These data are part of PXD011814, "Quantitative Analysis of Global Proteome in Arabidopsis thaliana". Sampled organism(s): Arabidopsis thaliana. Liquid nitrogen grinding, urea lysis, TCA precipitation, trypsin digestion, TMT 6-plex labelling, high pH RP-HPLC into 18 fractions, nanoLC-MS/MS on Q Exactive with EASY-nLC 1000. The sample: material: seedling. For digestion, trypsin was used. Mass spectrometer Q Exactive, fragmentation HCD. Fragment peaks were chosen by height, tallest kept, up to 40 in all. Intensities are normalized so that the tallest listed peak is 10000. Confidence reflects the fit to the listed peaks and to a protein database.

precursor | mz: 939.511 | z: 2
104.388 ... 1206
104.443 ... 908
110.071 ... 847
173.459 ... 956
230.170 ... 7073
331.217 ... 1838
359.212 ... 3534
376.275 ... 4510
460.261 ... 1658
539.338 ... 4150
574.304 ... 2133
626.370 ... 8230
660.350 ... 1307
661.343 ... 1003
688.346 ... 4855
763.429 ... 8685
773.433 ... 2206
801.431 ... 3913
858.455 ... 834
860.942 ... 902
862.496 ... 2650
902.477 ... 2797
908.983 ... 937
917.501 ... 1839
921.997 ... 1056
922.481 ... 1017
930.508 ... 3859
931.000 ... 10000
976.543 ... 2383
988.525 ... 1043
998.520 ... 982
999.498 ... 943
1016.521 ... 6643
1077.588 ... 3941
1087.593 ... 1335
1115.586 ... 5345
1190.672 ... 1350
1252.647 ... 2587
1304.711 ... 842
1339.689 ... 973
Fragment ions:
110.071  immonium H
230.170  intact tag
331.217  a1
359.212  b1
376.275  y1
460.261  b2
539.338  y2
574.304  b3
626.370  y3
660.350  a4
661.343  b10-H2O++
688.346  b4
763.429  y4
773.433  a5
801.431  b5
862.496  y5
902.477  b6
930.508  precursor-H2O++
931.000  precursor-NH3++
976.543  y6
988.525  a7
999.498  b7-NH3
1016.521  b7
1077.588  y7
1087.593  a8
1115.586  b8
1190.672  y8
1252.647  b9
1304.711  y9
1339.689  b10
Possible identities:
1. (+229.16)-ETNNLTNVHSYK(+229.16) | firm, 99%
Mods: a TMT 6/10/11-plex tag on the N-terminus and a TMT 6/10/11-plex tag on K12; Molecular formula: C76[13C]8H134N20[15N]2O26; Intensity explained: 91%; Bond coverage: 11 of 11; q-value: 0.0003; Protein match: Large ribosomal subunit protein eL28z (RPL28A, O82204); Protein positions: 36-47; Protein's organism: Arabidopsis thaliana; Residues whose order the peaks leave open: none